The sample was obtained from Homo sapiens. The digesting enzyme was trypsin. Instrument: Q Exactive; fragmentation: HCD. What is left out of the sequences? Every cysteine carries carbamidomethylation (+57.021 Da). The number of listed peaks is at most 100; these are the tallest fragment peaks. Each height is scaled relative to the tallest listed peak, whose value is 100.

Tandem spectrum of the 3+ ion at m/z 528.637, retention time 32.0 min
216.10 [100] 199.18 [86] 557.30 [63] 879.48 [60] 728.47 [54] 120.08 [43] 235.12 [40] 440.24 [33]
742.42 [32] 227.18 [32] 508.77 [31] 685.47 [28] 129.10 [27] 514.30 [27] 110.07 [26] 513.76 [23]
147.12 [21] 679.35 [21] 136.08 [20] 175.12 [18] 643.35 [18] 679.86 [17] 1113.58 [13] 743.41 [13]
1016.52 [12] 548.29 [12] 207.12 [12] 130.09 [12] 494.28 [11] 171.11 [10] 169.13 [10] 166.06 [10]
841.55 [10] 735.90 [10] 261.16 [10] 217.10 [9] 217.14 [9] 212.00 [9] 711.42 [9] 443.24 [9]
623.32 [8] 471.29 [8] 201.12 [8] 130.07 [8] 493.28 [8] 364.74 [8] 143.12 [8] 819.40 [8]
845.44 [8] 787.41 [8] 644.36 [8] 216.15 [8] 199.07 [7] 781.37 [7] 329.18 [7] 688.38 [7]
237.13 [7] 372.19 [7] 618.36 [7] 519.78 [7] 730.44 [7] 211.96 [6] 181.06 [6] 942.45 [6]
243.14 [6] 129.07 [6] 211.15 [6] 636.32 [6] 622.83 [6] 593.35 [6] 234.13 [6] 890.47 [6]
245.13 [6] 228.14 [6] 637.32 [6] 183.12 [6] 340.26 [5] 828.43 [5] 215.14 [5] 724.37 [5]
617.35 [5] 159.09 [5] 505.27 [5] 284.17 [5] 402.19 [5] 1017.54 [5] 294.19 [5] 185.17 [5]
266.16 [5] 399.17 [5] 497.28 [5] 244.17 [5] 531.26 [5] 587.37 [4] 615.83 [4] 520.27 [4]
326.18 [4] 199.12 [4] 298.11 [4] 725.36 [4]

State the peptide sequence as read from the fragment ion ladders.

The uncharged mass of the precursor at m/z 528.637 (3+) is 1582.889 Da.

Series: y; read from: C-terminus; start: water plus a proton (19.018):
y1 175.12: +156.10 = R
y ion 514.30: +339.18 = residues left unassigned
y ion 643.35: +129.05 = E
y ion 742.42: +99.07 = V
y ion 879.48: +137.06 = H
y ion 1016.52: +137.04 = H
y ion 1113.58: +97.06 = P
The gap from the last y ion to the whole peptide (MH+) is 470.32, which corresponds to residues left unassigned

b ladder from the N-terminus, baseline proton = 1.007:
b2 227.18: +226.17 = maybe L/I + L/I
b3 340.26: +113.08 = L/I
b4 471.29: +131.03 = M

These steps get as far as <gap 226.17>LMPHHVE<gap 339.18>R, leaving the gaps open. Each L may be isoleucine.

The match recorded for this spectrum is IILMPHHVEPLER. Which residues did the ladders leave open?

226.17 = II (calculated 226.168)
339.18 = PLE (calculated 339.179)
Total: 1582.865 Da calculated, 1582.889 Da from the precursor.

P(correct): 99%
Fragment ions:
110.07,immonium H
175.12,y1
199.18,a2
227.18,b2
326.18,internal VEP
340.26,b3
440.24,y7^2
471.29,b4
497.28,y4-NH3
508.77,y8^2
514.30,y4
548.29,y9-H2O^2
557.30,y9^2
622.83,y10^2
623.32,y10^2 M+1
643.35,y5
679.35,y11^2
735.90,y12^2
742.42,y6
879.48,y7
1016.52,y8
1113.58,y9